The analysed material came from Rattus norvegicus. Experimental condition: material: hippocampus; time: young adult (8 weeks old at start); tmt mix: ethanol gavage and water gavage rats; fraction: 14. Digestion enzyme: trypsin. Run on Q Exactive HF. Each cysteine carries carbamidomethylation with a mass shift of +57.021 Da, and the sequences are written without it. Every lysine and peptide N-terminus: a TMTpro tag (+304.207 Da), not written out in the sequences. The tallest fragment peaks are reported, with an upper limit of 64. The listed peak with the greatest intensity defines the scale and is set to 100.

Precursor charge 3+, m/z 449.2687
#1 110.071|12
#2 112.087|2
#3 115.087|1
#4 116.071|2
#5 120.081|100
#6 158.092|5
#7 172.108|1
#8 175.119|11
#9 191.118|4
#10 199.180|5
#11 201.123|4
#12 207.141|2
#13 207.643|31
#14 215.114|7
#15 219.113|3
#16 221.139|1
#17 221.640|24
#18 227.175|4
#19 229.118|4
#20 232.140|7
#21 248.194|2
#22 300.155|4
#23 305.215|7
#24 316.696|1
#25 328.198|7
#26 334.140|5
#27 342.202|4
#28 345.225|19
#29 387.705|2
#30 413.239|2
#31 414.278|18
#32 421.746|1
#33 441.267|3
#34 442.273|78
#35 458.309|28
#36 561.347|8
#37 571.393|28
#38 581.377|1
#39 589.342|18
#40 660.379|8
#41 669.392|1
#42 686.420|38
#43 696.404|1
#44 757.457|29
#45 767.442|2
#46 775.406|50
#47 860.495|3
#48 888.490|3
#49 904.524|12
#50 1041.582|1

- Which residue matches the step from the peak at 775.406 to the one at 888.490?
  Delta = 113.084; match: leucine or isoleucine (L/I) (residue mass 113.084).

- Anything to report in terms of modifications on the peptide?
  No.

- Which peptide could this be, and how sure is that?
  HFADIILGR
Reliability: near certain, 99%

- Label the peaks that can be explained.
  imm H 110.071; imm R-NH3 112.087; imm F 120.081; y1-NH3 158.092; y1 175.119; internal FA-CO 191.118; internal II-CO 199.180; internal DI-CO 201.123; y2-NH3 215.114; internal FA 219.113; b1++ 221.640; internal II 227.175; internal DI 229.118; y2 232.140; internal ADI 300.155; cleaved tag 305.215; y3-NH3 328.198; internal FAD 334.140; internal DII 342.202; y3 345.225; internal ADII 413.239; a1 414.278; b1 442.273; y4 458.309; a2 561.347; y5 571.393; b2 589.342; b3 660.379; y6-NH3 669.392; y6 686.420; y7 757.457; b4 775.406; a5 860.495; b5 888.490; y8 904.524

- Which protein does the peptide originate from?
  ADP-ribosyl cyclase/cyclic ADP-ribose hydrolase 1 (Cd38, Q64244), residues 60 to 68.

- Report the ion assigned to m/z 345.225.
  It is y3 at m/z 345.225: the last 3 residues (LGR), charge 1+.

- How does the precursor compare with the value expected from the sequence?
  m/z (calc) = 449.2686; error = +0.3 ppm.